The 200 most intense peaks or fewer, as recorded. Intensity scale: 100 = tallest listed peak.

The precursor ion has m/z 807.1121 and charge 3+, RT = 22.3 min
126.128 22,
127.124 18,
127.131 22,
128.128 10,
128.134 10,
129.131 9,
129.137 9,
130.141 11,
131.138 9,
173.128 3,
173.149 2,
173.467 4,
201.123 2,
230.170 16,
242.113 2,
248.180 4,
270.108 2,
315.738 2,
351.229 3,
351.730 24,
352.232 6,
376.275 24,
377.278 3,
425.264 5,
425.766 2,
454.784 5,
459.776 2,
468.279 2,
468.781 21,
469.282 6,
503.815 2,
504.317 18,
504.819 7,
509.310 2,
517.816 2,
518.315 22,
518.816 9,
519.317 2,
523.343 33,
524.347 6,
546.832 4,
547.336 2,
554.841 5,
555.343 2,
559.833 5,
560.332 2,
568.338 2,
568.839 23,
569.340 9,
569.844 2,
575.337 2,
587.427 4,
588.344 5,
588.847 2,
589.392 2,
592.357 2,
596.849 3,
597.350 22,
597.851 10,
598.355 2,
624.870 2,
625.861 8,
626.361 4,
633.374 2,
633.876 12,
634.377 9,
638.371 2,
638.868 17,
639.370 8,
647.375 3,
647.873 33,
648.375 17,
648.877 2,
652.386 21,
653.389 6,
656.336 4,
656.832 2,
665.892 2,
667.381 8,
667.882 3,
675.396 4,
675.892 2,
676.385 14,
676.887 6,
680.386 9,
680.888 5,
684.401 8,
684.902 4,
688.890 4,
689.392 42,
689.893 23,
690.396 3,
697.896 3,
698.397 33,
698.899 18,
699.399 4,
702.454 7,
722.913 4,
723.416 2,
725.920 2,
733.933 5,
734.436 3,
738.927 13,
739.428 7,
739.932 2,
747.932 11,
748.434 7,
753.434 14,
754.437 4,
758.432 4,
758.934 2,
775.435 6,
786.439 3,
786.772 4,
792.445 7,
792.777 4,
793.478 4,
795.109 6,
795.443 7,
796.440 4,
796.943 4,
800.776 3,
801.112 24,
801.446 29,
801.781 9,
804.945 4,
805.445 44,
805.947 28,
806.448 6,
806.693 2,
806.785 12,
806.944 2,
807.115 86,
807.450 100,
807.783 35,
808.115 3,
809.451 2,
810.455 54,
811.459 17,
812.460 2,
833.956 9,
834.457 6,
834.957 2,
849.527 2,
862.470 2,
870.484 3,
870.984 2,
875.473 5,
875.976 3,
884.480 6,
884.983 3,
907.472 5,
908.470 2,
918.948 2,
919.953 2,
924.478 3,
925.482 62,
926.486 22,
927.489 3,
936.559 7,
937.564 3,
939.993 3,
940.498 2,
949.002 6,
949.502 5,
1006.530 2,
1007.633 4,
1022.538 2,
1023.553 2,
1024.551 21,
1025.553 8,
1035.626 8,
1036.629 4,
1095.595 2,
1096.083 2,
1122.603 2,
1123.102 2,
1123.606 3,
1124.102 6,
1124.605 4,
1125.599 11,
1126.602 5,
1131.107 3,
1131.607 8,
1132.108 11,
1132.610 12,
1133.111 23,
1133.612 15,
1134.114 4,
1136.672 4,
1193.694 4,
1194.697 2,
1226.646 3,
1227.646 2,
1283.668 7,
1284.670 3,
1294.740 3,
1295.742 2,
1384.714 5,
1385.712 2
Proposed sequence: [TMT6plex]-K[TMT6plex]DFSVTGTTVDGTEFK[TMT6plex]
Assignment confidence: near certain
PTMs: a TMT 6/10/11-plex tag on the N-terminus, a TMT 6/10/11-plex tag on K1 and a TMT 6/10/11-plex tag on K16 | Monoisotopic mass: 2418.3251 Da | Mass error: -4.4 ppm | Intensity explained: 78% | Backbone bonds with an ion: 15 of 15 | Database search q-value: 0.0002 | From protein: Putative woronin body protein (CTHT_0014000, G0S1L2) | Position in protein: 219-234 | Protein's organism: Chaetomium thermophilum
Fragment matches:
126.128 reporter ion
127.124 reporter ion
127.131 reporter ion
128.128 reporter ion
128.134 reporter ion
129.131 reporter ion
129.137 reporter ion
130.141 reporter ion
131.138 reporter ion
173.128 int. VT-CO
201.123 int. VT
230.170 tag ion
351.730 b2++
352.232 b2++ 13C
376.275 y1+
377.278 y1+ 13C
425.264 b3++
425.766 b3++ 13C
459.776 b4-H2O++
468.781 b4++
469.282 b4++ 13C
509.310 b5-H2O++
518.315 b5++
518.816 b5++ 13C
519.317 b5++ 13C2
523.343 y2+
524.347 y2+ 13C
559.833 b6-H2O++
560.332 b6-H2O++ 13C
568.839 b6++
569.340 b6++ 13C
569.844 b6++ 13C2
587.427 b1+
588.344 b7-H2O++
588.847 b7-H2O++ 13C
597.350 b7++
597.851 b7++ 13C
598.355 b7++ 13C2
634.377 y3-H2O+
638.868 b8-H2O++
639.370 b8-H2O++ 13C
647.873 b8++
648.375 b8++ 13C
648.877 b8++ 13C2
652.386 y3+
653.389 y3+ 13C
689.392 b9-H2O++
689.893 b9-H2O++ 13C
690.396 b9-H2O++ 13C2
698.397 b9++
698.899 b9++ 13C
699.399 b9++ 13C2
702.454 b2+
738.927 b10-H2O++
739.428 b10-H2O++ 13C
739.932 b10-H2O++ 13C2
747.932 b10++
748.434 b10++ 13C
753.434 y4+
754.437 y4+ 13C
792.445 y5-H2O+
801.112 parent-H2O+++
801.446 parent-H2O+++ 13C
801.781 parent-H2O+++ 13C2
805.445 b11++
805.947 b11++ 13C
806.448 b11++ 13C2
806.944 b11++ 13C3
807.115 parent+++
807.450 parent+++ 13C
807.783 parent+++ 13C2
808.115 parent+++ 13C3
810.455 y5+
811.459 y5+ 13C
812.460 y5+ 13C2
833.956 b12++
834.457 b12++ 13C
834.957 b12++ 13C2
849.527 b3+
875.473 b13-H2O++
875.976 b13-H2O++ 13C
884.480 b13++
884.983 b13++ 13C
907.472 y6-H2O+
908.470 y6-H2O+ 13C
925.482 y6+
926.486 y6+ 13C
927.489 y6+ 13C2
936.559 b4+
937.564 b4+ 13C
939.993 b14-H2O++
940.498 b14-H2O++ 13C
949.002 b14++
949.502 b14++ 13C
1007.633 a5+
1022.538 b15++
1024.551 y7+
1025.553 y7+ 13C
1035.626 b5+
1036.629 b5+ 13C
1125.599 y8+
1126.602 y8+ 13C
1136.672 b6+
1193.694 b7+
1194.697 b7+ 13C
1226.646 y9+
1227.646 y9+ 13C
1283.668 y10+
1284.670 y10+ 13C
1294.740 b8+
1295.742 b8+ 13C
1384.714 y11+
1385.712 y11+ 13C

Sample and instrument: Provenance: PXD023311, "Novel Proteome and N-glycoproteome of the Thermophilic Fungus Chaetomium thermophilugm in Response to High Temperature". Sample: Thermochaetoides thermophila. Recorded for this sample: strain: CGMCC 3.17990; material: mycelium; medium: CCM medium; time: 3 days growth; temperature: 30, 50 and 55 °C mixed in one TMT set; fraction: 3. Digestion was done with trypsin. The mass spectrometer used was Q Exactive Plus, with HCD as the fragmentation method.